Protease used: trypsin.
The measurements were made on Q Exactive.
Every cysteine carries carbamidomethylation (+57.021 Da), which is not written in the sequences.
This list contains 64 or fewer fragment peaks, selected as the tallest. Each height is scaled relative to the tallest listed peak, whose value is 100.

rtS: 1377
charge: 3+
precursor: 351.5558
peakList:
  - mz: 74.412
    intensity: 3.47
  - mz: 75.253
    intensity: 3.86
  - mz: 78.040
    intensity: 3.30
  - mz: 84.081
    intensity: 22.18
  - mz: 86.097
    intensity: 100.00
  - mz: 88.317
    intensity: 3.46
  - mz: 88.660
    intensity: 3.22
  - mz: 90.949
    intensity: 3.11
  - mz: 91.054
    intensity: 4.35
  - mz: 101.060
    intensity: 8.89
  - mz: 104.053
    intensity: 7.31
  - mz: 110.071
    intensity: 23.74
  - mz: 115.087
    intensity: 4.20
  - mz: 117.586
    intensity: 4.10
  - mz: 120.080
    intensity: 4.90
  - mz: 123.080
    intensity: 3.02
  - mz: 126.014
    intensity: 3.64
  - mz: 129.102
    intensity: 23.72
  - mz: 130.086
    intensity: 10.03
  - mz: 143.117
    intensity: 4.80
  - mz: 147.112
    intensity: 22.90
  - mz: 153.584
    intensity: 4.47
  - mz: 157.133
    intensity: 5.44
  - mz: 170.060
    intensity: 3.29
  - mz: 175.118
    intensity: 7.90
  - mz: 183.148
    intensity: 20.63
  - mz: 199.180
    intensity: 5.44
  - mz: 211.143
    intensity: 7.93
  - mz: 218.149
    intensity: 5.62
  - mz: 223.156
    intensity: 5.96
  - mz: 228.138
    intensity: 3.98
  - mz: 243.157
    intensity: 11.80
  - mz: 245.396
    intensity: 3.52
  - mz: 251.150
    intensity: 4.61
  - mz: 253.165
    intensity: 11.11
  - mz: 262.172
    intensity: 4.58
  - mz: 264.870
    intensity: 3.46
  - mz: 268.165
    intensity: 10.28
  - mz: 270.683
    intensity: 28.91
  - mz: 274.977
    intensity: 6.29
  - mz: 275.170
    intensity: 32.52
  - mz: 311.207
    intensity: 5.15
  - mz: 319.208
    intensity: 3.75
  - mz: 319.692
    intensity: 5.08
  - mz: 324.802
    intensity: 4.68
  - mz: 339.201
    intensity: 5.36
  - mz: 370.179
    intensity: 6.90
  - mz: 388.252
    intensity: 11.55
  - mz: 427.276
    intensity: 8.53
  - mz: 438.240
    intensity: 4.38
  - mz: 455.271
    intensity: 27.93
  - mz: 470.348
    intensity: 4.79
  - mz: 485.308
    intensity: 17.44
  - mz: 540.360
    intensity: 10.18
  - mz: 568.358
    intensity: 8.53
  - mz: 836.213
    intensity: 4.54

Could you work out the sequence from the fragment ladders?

A precursor at m/z 351.5558 with charge 3+ means a neutral mass of 1051.646 Da.

Take water plus a proton (19.018) as the start and read the y series from the C-terminus:
y1 147.112: +128.094 = K
y2 218.149: +71.037 = A
y3 275.170: +57.021 = G
y4 388.252: +113.082 = L/I
y5 485.308: +97.056 = P
What is left from the last y ion to MH+: 567.34 = residues left unassigned

The b ions, taken from the N-terminus, build up from a proton (1.007):
b? 455.271: +454.264 = residues left unassigned
b? 568.358: +113.087 = L/I

So far the sequence reads (454.264 Da)LPLGAK, with masses in place of the unread parts. Any L could be I.

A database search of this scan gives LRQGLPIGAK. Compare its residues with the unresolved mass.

454.264: LRQG, 454.265 by calculation
Its calculated mass is 1051.650 Da, and the precursor gives 1051.646.

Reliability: firm
Fragment assignments:
| m/z | ion |
|---|---|
| 86.10 | immonium L/I |
| 275.17 | y3 |
| 455.27 | b4 |
| 129.10 | y1-H2O |
| 147.11 | y1 |
| 84.08 | immonium K-NH3 |
| 183.15 | int LP-CO |
| 485.31 | y5 |
| 243.16 | y5^2+ |
| 388.25 | y4 |
| 253.17 | b2-NH3 |
| 268.17 | int GLP |
| 540.36 | a5 |
| 130.09 | y1-NH3 |
| 427.28 | a4 |
| 568.36 | b5 |
| 211.14 | int LP |
| 218.15 | y2 |
| 339.20 | int PIGA |
| 438.24 | b4-NH3 |
| 228.14 | b4^2+ |